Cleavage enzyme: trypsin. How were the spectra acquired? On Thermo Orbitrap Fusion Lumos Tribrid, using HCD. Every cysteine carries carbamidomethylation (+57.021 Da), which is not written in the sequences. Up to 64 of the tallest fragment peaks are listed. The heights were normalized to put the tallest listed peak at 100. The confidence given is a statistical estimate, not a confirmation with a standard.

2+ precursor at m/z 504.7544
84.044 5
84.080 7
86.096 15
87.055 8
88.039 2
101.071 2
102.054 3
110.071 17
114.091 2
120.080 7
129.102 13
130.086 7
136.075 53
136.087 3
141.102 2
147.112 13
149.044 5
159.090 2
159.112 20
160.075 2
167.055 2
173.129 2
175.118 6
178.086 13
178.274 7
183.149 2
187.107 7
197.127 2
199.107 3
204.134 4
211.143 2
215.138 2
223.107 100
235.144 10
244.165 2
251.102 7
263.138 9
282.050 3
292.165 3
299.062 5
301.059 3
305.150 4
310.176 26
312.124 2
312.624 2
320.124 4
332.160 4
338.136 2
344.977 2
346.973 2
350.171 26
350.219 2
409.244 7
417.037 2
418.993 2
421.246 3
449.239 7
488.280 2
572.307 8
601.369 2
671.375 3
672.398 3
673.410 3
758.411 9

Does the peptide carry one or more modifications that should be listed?
None to report.

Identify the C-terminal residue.
Lysine, i.e. K.

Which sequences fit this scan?
SYSVYVYK
Confidence in the match: very strong, 99%

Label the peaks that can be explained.
y1 (147.11) | y2 (310.18) | y3 (409.24) | y4 (572.31) | y5 (671.38) | y6 (758.41) | b2 (251.10) | b3 (338.14) | y1-18 (129.10) | y1-17 (130.09) | y2-18 (292.17) | b3-18 (320.12) | a2 (223.11) | int. SV-28 (159.11) | int. SV (187.11) | int. VY-28 (235.14) | int. VY (263.14) | int. YSV-18 (332.16) | int. YSV (350.17) | int. SVYV (449.24) | immonium K-17 (84.08) | immonium Y (136.08)

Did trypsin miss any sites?
None present.

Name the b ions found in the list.
b2 and b3.

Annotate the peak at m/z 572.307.
It is y4 at m/z 572.307: the last 4 residues (YVYK), charge 1+.